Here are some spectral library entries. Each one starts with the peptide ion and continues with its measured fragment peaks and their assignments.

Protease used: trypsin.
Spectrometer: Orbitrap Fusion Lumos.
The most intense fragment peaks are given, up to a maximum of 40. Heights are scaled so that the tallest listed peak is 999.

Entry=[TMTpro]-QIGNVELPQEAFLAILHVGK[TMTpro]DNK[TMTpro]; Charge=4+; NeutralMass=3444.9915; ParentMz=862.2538
m/z | I(rel) | Annotation
226.118 | 253 | int PQ
226.822 | 529 | 
355.160 | 458 | int PQE
359.214 | 104 | 
408.748 | 371 | 
426.197 | 394 | int PQEA
433.272 | 319 | b1
451.320 | 117 | y1
469.285 | 88 | y7+++
473.268 | 108 | 
546.357 | 258 | b2
565.363 | 193 | y2
573.265 | 121 | int PQEAF
585.359 | 217 | y5++
603.378 | 93 | b3
634.895 | 182 | y6++
703.423 | 500 | y7++
717.420 | 527 | b4
759.966 | 340 | y8++
763.432 | 113 | 
797.134 | 312 | 
816.497 | 390 | b5
852.025 | 260 | y10++
852.528 | 302 | y10++ isotope
908.570 | 123 | y11++
909.070 | 228 | y11++ isotope
945.531 | 830 | b6
982.100 | 163 | y12++
982.605 | 236 | y12++ isotope
1017.619 | 105 | y13++
1058.614 | 999 | b7
1082.642 | 142 | 
1095.960 | 105 | 
1114.640 | 78 | 
1138.164 | 80 | 
1169.714 | 227 | y5
1194.700 | 226 | y16++
1195.197 | 544 | y16++ isotope
1268.785 | 82 | y6
1405.845 | 92 | y7
Est. probability: 99%

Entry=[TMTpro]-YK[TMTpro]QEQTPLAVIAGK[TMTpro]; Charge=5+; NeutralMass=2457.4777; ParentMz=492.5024
m/z | I(rel) | Annotation
165.208 | 61 | 
181.080 | 68 | 
184.797 | 66 | 
196.748 | 65 | 
202.100 | 61 | 
226.163 | 62 | y1++
226.815 | 999 | 
226.831 | 463 | 
282.180 | 97 | int PLA
315.209 | 92 | 
323.226 | 105 | 
361.107 | 67 | 
381.249 | 126 | int PLAV
397.304 | 69 | 
436.795 | 79 | 
443.298 | 126 | 
450.795 | 345 | b2++
451.320 | 222 | y1
456.929 | 82 | 
476.956 | 66 | 
478.334 | 72 | 
508.340 | 400 | y2
514.822 | 140 | b3++
579.381 | 209 | y3
618.367 | 59 | 
643.374 | 255 | b5++
684.891 | 80 | b6-H2O++
692.468 | 85 | y4
693.897 | 263 | b6++
695.434 | 98 | 
745.177 | 60 | 
772.978 | 77 | 
798.969 | 141 | b8++
1564.244 | 69 | 
Est. probability: 99%

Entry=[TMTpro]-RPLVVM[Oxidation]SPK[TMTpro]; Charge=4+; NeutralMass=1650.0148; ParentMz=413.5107
m/z | I(rel) | Annotation
226.822 | 999 | 
268.004 | 101 | 
274.690 | 326 | y2++
301.141 | 935 | 
305.214 | 303 | intact tag
331.890 | 112 | 
371.767 | 319 | 
385.763 | 595 | b4++
388.288 | 268 | 
421.301 | 308 | 
435.298 | 900 | b5++
451.319 | 980 | y1
477.057 | 144 | 
506.335 | 178 | 
508.816 | 368 | b6++
538.337 | 176 | 
538.870 | 258 | 
541.377 | 128 | 
541.875 | 159 | 
548.374 | 445 | y2
620.117 | 105 | 
731.073 | 100 | 
745.424 | 170 | 
770.522 | 118 | b4
839.408 | 103 | 
1155.742 | 103 | 
Est. probability: 99%